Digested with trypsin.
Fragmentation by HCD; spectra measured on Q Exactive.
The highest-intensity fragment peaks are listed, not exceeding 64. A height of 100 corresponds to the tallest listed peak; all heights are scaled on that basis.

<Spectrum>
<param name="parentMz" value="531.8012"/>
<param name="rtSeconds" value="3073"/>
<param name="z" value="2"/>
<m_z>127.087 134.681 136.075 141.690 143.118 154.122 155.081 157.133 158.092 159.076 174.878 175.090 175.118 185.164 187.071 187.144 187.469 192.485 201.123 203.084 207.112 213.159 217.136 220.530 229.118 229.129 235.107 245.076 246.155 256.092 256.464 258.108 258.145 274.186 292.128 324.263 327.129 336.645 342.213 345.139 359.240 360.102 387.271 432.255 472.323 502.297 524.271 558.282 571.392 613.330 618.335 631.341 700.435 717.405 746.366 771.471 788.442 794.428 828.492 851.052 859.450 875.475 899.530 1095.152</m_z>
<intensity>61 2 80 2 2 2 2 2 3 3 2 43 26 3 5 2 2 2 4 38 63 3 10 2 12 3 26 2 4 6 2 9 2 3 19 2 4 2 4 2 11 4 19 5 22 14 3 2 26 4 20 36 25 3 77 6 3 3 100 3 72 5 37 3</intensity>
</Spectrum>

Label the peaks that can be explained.
Y immonium (136.08), y1-NH3 (158.09), y1 (175.12), int VL-CO (185.16), int EV-CO (201.12), a2 (207.11), int VL (213.16), int EV (229.12), y2-NH3 (229.13), b2 (235.11), y2 (246.16), int GAE (258.11), b3 (292.13), y3-NH3 (342.21), y3 (359.24), y4 (472.32), y5 (571.39), y6 (700.44), y7 (771.47), y8 (828.49), y9 (899.53)

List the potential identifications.
YAGAEVLLAR (very high)
Likely co-fragmented peptide: AMIDEDLVR (2+), giving b2 (203.08), y2 (274.19), y3 (387.27), y4 (502.30), y5 (631.34), y6 (746.37), y7 (859.45)